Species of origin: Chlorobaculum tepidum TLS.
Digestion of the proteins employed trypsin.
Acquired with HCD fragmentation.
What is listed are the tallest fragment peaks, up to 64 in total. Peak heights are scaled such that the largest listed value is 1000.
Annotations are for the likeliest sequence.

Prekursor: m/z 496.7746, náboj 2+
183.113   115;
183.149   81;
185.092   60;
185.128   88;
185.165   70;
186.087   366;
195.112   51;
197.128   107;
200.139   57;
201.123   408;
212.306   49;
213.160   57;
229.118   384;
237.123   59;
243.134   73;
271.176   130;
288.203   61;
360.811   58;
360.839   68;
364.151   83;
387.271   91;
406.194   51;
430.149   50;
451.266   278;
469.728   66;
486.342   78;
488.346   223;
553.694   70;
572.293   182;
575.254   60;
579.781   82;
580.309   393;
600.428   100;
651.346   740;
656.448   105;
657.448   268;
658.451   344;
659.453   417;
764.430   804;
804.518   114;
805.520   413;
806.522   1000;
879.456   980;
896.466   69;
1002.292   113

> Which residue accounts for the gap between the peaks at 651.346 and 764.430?
A gap of 113.084 fits leucine or isoleucine (L/I), residue mass 113.084.

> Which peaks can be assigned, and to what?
[(288.20, "y2"), (451.27, "y3"), (580.31, "y4"), (651.35, "y5"), (764.43, "y6"), (879.46, "y7"), (229.12, "b2"), (271.18, "y2-NH3"), (201.12, "a2"), (185.13, "LA internal"), (364.15, "AEY internal")]

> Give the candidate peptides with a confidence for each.
IDLAEYLR
Estimated confidence: 99%